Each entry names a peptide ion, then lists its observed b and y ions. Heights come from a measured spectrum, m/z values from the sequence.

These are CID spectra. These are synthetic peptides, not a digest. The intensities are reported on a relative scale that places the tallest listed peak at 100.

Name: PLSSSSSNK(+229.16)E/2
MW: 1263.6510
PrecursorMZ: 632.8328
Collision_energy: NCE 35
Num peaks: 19
211.144 8 b2
298.176 14 b3
385.208 4 b4
440.732 3 y6++
472.240 10 b5
484.248 2 y7++
505.318 27 y2
527.764 16 y8++
559.272 100 b6
584.306 16 y9++
619.361 34 y3
646.304 4 b7
706.393 37 y4
760.347 5 b8
793.425 45 y5
880.457 27 y6
967.489 23 y7
1054.521 61 y8
1167.605 2 y9

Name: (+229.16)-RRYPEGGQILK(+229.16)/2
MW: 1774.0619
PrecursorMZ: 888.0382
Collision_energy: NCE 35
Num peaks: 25
376.276 15 y1
386.271 6 b1
487.298 1 y7++
489.360 8 y2
523.291 1 b7++
542.372 5 b2
587.320 5 b8++
602.444 6 y3
643.862 19 b9++
695.406 11 y10++
700.404 26 b10++
705.436 10 b3
730.502 8 y4
787.524 8 y5
802.489 10 b4
844.545 100 y6
931.531 37 b5
988.553 2 b6
1045.574 2 b7
1070.641 31 y8
1173.633 4 b8
1233.704 19 y9
1286.717 1 b9
1389.805 10 y10
1399.801 6 b10

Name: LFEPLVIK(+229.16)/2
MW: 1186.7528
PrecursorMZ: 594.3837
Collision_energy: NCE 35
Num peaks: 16
261.160 23 b2
351.260 1 y4++
376.276 100 y1
390.202 32 b3
399.786 87 y5++
464.307 29 y6++
487.255 4 b4
489.360 98 y2
537.842 5 y7++
588.428 21 y3
600.339 3 b5
699.408 68 b6
701.512 6 y4
798.565 79 y5
812.492 44 b7
927.608 6 y6

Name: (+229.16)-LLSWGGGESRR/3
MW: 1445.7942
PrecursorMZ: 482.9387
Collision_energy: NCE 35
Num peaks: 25
166.114 1 y2++
175.119 28 y1
209.630 64 y3++
274.151 5 y4++
302.662 9 y5++
331.220 22 y2
343.254 25 b1
359.683 32 y7++
418.252 16 y3
452.723 18 y8++
456.338 40 b2
496.239 17 y9++
543.370 97 b3
547.295 4 y4
552.781 30 y10++
604.316 5 y5
636.849 100 b10++
661.338 11 y6
718.359 11 y7
729.450 17 b4
786.471 16 b5
843.493 8 b6
900.514 6 b7
1029.557 28 b8
1116.589 3 b9

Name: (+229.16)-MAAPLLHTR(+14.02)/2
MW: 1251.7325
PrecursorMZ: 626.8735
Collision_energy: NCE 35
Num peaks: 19
189.135 10 y1
290.182 5 y2
361.211 39 b1
411.253 2 y7++
427.241 7 y3
432.248 55 b2
482.286 31 b7++
503.285 76 b3
532.810 50 b8++
540.325 8 y4
600.338 7 b4
653.409 3 y5
713.422 48 b5
750.462 83 y6
821.499 52 y7
826.506 100 b6
892.536 66 y8
963.565 15 b7
1064.612 18 b8